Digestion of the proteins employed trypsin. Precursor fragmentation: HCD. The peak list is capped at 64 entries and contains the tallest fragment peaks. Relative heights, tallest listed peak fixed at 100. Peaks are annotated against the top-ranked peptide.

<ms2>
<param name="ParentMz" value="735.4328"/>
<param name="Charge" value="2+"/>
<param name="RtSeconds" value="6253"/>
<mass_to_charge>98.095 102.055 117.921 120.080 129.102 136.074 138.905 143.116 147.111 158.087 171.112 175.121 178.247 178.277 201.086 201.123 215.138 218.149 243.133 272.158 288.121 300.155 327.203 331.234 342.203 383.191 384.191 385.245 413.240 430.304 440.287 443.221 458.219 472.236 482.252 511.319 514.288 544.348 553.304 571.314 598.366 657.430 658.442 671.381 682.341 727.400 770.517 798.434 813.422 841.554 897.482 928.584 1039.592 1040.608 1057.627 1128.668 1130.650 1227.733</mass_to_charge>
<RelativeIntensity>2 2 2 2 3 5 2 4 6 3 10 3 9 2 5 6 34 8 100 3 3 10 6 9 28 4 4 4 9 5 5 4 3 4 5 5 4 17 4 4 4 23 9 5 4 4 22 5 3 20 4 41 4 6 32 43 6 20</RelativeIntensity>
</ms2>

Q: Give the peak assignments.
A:
y1	147.111
y2	218.149
y3	331.234
y4	430.304
y5	544.348
y6	657.430
y7	770.517
y8	841.554
y9	928.584
y10	1057.627
y11	1128.668
y12	1227.733
b2	243.133
b3	342.203
b4	413.240
y1-H2O	129.102
y2-NH3	201.123
y10-NH3	1040.608
b7-H2O	682.341
a2	215.138
a4	385.245
internal-VA	171.112
internal-AE	201.086
internal-AES	288.121
internal-EVA	300.155
internal-INV	327.203
internal-IINV	440.287
imm E	102.055

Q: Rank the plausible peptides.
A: {"LEVAESAIINVLAK": "99%"}

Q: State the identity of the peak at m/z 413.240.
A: It is b4 at m/z 413.240: the first 4 residues (LEVA), charge 1+.

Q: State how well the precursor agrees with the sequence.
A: Calc. m/z 735.4323, error +0.6 ppm.

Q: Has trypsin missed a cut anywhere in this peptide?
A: The peptide contains none.